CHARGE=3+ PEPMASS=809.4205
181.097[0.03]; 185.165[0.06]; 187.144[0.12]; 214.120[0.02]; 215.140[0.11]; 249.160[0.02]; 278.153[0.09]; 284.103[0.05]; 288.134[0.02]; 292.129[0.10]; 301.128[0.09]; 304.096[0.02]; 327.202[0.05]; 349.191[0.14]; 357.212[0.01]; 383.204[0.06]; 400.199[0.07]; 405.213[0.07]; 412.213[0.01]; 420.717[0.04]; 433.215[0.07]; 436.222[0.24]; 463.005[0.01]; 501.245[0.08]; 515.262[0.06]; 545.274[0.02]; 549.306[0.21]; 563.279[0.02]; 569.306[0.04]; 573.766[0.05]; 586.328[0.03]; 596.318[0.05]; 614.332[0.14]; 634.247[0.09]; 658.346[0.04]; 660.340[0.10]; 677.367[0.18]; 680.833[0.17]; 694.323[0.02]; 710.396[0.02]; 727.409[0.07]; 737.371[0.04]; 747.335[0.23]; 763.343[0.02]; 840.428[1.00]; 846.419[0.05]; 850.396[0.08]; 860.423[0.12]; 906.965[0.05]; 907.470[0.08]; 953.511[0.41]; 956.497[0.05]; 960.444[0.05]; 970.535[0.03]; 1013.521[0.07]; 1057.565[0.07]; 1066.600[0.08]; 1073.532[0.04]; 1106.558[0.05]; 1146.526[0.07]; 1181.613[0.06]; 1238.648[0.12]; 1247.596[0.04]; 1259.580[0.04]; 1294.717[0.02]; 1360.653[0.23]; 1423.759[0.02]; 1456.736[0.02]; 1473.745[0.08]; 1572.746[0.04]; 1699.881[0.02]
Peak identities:
y2 278.153
y3 349.191
y4 436.222
y5 549.306
y6 677.367
y7 840.428
y7 2+ 420.717
y8 953.511
y9 1066.600
y10 1181.613
y11 1238.648
y13 1456.736
y16 2+ 906.965
y17 2+ 956.497
y18 2+ 1013.521
y19 2+ 1106.558
b2 215.140
b4 515.262
b5 614.332
b6 727.409
b8 970.535
b9 1057.565
b12 1360.653
b12 2+ 680.833
b13 1473.745
b13 2+ 737.371
y6-NH3 660.340
b3-H2O 383.204
b5-H2O 596.318
b6-NH3 710.396
a2 187.144
int NV 214.120
int TW 288.134
int YQ 292.129
int WN 301.128
int MGD 304.096
int NVI 327.202
int IKD 357.212
int WNV 400.199
int IYQ 405.213
int TWNV 501.245
y16 2+ isotope 907.470
Ranked matches:
#1 ITWNVIKDSMGDLIYQLSAMK (99%)
Modified residues: none | Chemical formula: C109H176N26O32S2 | Theoretical neutral mass: 2425.2385 Da | Matched intensity: 77% | Source protein: V-type proton ATPase catalytic subunit A (vha-13, Q9XW92) | Position in protein: 554-574 | Species: Caenorhabditis elegans | Order not fixed by the main ion series: I1-T2, K7-D8, M20-K21

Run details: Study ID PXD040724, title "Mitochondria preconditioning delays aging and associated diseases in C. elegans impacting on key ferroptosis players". Sample organism: Caenorhabditis elegans. Proteins were proteolysed with trypsin. The experiment used Q Exactive as its mass spectrometer.